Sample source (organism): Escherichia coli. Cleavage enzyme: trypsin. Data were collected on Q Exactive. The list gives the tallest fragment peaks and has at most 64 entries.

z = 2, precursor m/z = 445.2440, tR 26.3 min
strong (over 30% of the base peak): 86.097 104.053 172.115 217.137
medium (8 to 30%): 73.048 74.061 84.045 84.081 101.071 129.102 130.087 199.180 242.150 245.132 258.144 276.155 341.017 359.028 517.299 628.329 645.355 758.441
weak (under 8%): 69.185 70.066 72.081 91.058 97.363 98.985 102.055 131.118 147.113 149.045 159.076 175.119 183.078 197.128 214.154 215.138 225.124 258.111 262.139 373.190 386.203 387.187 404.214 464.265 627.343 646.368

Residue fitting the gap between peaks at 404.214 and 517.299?
The interval measures 113.085 and matches leucine or isoleucine (L/I), residue mass 113.084.

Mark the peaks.
147.113 (y1 +K), 276.155 (y2 +E), 404.214 (y3 +Q), 517.299 (y4 +L), 645.355 (y5 +Q), 758.441 (y6 +L), 245.132 (b2 +ML), 373.190 (b3 +Q), 129.102 (y1-H2O), 130.087 (y1-NH3), 258.144 (y2-H2O), 386.203 (y3-H2O), 387.187 (y3-NH3), 627.343 (y5-H2O), 628.329 (y5-NH3), 217.137 (a2), 214.154 (internal LQ-CO), 242.150 (internal LQ), 84.045 (E-H2O immonium), 84.081 (K-NH3 immonium), 86.097 (L/I immonium), 101.071 (Q immonium), 102.055 (E immonium), 104.053 (M immonium)

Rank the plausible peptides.
MLQLQEK - 0.99

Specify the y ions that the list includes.
y1, y2, y3, y4, y5 and y6.

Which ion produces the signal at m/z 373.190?
The signal at m/z 373.190 corresponds to b3, namely the first 3 residues (MLQ), charge 1+.

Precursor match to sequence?
Expected m/z 445.2442; deviation -0.5 ppm.

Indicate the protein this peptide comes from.
Cytidylate kinase (cmk, P0A6I2), residues 159 to 165.